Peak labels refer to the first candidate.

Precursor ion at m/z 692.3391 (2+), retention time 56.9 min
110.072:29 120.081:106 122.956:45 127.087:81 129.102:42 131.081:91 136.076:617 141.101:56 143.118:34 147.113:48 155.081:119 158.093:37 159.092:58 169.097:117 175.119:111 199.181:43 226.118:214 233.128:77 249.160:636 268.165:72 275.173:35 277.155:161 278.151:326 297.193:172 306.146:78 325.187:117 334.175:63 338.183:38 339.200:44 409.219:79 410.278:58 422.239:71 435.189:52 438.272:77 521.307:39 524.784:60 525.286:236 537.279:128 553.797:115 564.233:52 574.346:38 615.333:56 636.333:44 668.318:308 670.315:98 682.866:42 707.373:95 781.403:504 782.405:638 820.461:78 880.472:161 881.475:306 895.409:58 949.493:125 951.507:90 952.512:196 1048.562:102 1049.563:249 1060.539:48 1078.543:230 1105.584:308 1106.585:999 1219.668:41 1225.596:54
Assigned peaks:
mz,ion
120.081,imm. F
129.102,y1-18
131.081,a1
147.113,y1
275.173,y2
278.151,a2
306.146,b2
422.239,y3
435.189,b3
521.307,y4
564.233,b4
636.333,y5
707.373,y6
820.461,y7
949.493,y8
1060.539,y9-18
1078.543,y9
1225.596,y10
Top hit: (cam)-TFEEIADVFQK, 35% or another sequence or form, 65%

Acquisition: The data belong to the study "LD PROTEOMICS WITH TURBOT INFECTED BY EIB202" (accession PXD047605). The sample derives from Scophthalmus maximus. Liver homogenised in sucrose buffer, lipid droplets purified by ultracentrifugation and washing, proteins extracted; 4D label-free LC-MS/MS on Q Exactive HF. Sample details: material: liver lipid droplets; time: 48 hours post-injection; treatment: PBS injection (control). Protease: trypsin. Acquisition details: instrument Q Exactive HF, fragmentation HCD.